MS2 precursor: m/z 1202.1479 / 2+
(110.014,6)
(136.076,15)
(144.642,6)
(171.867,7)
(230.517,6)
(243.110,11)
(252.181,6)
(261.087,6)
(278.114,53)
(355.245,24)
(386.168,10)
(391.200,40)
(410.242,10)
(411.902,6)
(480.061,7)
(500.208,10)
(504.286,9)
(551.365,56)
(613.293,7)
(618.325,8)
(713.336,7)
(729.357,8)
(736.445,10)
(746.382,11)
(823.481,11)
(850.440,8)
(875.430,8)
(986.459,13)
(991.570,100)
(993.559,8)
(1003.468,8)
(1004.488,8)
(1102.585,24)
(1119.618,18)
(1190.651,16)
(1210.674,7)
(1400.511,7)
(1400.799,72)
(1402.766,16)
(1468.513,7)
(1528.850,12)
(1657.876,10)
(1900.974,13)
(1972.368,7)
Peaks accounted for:
  355.25 y3+ +SLK[+8.0142]
  551.37 y5+ +PV
  736.45 y7+ +GQ
  823.48 y8+ +S
  991.57 y10+ +PA
  1119.62 y11+ +Q
  1190.65 y12+ +A
  1400.80 y14+ +PL
  1528.85 y15+ +Q
  1657.88 y16+ +E
  278.11 b2+ +YN
  391.20 b3+ +I
  504.29 b4+ +L
  618.33 b5+ +N
  746.38 b6+ +Q
  875.43 b7+ +E
  1003.47 b8+ +Q
  1102.59 y11-NH3+
  261.09 b2-NH3+
  729.36 b6-NH3+
  986.46 b8-NH3+
  243.11 int NQ
  386.17 int QEQ
  410.24 int QPLA
  500.21 int NQEQ
  136.08 immonium Y
Match: YNILNQEQPLAQPASGQPVSLK[+8.0142] (99%)
Precursor mass error: +5.3 ppm; Backbone bonds with an ion: 14 of 21; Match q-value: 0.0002; Species: Homo sapiens; Stretches of unproven order: Y1-N2, P9-L10, P13-A14, G16-Q17, P18-V19, S20-K22

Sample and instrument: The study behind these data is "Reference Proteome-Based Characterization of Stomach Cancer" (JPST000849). Biological source: Homo sapiens. The sample: strain: SNU-16; material: cells; health: stomach cancer; fraction: fraction 6. Protease: trypsin. Run on Q Exactive, fragmented with HCD.